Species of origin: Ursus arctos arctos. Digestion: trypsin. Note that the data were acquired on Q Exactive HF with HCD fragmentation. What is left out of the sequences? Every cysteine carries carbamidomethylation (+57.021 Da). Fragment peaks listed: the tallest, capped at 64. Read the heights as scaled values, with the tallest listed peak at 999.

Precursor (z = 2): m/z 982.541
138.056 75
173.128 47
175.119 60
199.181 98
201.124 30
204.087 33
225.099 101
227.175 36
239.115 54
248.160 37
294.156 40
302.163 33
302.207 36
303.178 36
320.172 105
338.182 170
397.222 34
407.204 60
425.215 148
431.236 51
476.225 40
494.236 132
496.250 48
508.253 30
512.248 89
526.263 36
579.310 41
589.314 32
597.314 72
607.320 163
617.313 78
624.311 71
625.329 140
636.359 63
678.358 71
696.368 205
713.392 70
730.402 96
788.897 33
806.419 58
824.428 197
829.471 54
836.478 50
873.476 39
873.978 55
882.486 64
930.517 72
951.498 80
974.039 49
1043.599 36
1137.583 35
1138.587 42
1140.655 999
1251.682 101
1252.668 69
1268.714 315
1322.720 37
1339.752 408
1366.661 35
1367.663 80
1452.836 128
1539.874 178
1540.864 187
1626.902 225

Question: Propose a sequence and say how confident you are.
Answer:
1) VTHSSLAQPLTVLWQGAR	99%

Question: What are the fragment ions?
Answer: y1 +R (175.119); y3 +GA (303.178); y4 +Q (431.236); y5 +W (617.313); y6 +L (730.402); y7 +V (829.471); y8 +T (930.517); y9 +L (1043.599); y10 +P (1140.655); y11 +Q (1268.714); y12 +A (1339.752); y13 +L (1452.836); y14 +S (1539.874); y15 +S (1626.902); y16++ +H (882.486); b2 +VT (201.124); b3 +H (338.182); b4 +S (425.215); b5 +S (512.248); b6 +L (625.329); b7 +A (696.368); b8 +Q (824.428); y11-NH3 (1251.682); y12-NH3 (1322.720); y16-H2O++ (873.476); b3-H2O (320.172); b4-H2O (407.204); b5-H2O (494.236); b6-H2O (607.320); b7-H2O (678.358); b8-H2O (806.419); a2 (173.128); a4 (397.222); internal HS (225.099); internal TH (239.115); y16-H2O++ M+1 (873.978); y14 M+1 (1540.864)

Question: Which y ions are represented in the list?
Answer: y1, y3, y4, y5, y6, y7, y8, y9, y10, y11, y12, y13, y14, y15 and y16.

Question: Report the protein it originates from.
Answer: Alpha-2-glycoprotein 1, zinc-binding (AZGP1, A0A452QYK8, Ursus americanus), residues 284 to 301; the same sequence is also encoded elsewhere (other genes: 1).

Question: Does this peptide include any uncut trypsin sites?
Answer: The peptide contains none.